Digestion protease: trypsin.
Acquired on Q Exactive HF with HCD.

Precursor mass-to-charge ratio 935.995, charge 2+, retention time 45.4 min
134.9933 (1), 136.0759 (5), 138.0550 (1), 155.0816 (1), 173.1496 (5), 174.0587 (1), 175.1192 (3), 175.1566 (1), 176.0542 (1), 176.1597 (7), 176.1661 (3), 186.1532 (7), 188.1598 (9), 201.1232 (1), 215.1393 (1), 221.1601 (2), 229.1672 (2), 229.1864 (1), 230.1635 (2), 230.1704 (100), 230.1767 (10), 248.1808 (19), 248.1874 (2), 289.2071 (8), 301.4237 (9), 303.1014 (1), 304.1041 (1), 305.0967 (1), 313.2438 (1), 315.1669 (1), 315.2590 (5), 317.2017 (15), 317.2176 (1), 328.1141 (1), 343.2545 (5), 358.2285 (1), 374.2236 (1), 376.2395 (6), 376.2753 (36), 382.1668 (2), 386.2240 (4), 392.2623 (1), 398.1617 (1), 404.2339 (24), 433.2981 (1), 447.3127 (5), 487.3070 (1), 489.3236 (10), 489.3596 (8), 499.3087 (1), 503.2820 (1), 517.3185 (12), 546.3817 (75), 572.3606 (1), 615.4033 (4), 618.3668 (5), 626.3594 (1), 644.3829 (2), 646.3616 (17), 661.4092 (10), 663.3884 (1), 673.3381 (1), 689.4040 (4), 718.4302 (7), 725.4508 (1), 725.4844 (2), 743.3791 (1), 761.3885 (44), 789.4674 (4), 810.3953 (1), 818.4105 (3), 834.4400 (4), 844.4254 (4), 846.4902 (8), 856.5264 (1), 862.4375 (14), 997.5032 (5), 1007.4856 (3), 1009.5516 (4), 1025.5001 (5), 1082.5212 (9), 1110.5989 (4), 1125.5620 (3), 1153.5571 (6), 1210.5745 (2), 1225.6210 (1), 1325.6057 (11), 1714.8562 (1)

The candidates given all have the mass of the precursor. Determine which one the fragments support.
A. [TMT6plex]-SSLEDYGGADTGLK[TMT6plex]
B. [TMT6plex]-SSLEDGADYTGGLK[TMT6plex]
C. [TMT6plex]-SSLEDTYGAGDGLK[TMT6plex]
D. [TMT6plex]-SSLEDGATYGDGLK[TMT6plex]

[TMT6plex]-SSLEDTYGAGDGLK[TMT6plex], candidate C. Match counts for b and y ions: 11 for A, 12 for B, 21 for C and 16 for D.

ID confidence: near certain
Peak labels:
imm(Y) 136.08
int(SL) 201.12
tag ion 230.17
a1 289.21
b1 317.20
a2 376.24
y1 376.28
b2-H2O 386.22
b2 404.23
a3 489.32
y2 489.36
b3-H2O 499.31
b3 517.32
y3 546.38
a4 618.37
y4-NH3 644.38
b4 646.36
y4 661.41
y5 718.43
b5-H2O 743.38
b5 761.39
y6 789.47
a6 834.44
b6-H2O 844.43
y7 846.49
b6 862.44
a7 997.50
b7-H2O 1007.49
y8 1009.55
b7 1025.50
b8 1082.52
y9 1110.60
a9 1125.56
b9 1153.56
b10 1210.57
y10 1225.62
b11 1325.61